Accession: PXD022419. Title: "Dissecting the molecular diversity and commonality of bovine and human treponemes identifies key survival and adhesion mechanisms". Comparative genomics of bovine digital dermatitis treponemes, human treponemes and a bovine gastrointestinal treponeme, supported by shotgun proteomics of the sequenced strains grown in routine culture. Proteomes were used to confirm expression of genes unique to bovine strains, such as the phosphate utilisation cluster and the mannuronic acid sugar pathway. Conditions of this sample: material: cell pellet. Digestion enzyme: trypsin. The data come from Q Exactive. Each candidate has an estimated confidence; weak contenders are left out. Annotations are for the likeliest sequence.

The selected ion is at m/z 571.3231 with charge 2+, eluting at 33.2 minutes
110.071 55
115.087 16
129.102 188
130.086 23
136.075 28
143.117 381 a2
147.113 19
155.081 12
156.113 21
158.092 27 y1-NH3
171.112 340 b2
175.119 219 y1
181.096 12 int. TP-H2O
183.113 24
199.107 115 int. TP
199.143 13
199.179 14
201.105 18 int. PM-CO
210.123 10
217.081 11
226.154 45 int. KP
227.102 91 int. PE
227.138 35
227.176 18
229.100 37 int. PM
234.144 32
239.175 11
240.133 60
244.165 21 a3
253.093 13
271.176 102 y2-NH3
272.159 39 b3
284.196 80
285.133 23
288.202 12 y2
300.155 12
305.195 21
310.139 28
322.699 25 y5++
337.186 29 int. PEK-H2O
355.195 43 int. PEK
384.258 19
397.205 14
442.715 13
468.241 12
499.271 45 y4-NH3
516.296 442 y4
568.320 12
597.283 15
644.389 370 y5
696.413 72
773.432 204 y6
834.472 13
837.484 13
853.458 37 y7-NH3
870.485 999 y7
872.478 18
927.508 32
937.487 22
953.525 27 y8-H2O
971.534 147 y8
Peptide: GLTPEKPMIR
Confidence: 99%
Molecular formula: C50H88N14O14S | Precursor mass error: -0.8 ppm | Matched intensity: 79% | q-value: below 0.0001 | Residues the ladder does not order: G1-L2, P7-M8